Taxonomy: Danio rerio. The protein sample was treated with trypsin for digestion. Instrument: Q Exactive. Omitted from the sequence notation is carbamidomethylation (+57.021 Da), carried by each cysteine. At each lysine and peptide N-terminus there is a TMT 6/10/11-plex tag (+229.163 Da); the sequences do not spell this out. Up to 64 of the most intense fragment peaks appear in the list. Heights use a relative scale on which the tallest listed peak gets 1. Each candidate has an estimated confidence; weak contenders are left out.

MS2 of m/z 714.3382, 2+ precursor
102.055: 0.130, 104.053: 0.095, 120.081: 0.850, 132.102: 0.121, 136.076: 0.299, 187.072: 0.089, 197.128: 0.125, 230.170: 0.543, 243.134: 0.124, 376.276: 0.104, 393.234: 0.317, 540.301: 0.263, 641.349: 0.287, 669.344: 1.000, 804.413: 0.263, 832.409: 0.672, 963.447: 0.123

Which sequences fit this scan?
YFEYMFGEL
Reliability: very strong, 99%

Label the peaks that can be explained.
102.055: imm. E; 104.053: imm. M; 120.081: imm. F; 132.102: y1; 136.076: imm. Y; 187.072: int GE; 230.170: cleaved tag; 243.134: y2-H2O; 393.234: b1; 540.301: b2; 641.349: a3; 669.344: b3; 804.413: a4; 832.409: b4; 963.447: b5

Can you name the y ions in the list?
y1.

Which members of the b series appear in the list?
b1, b2, b3, b4 and b5.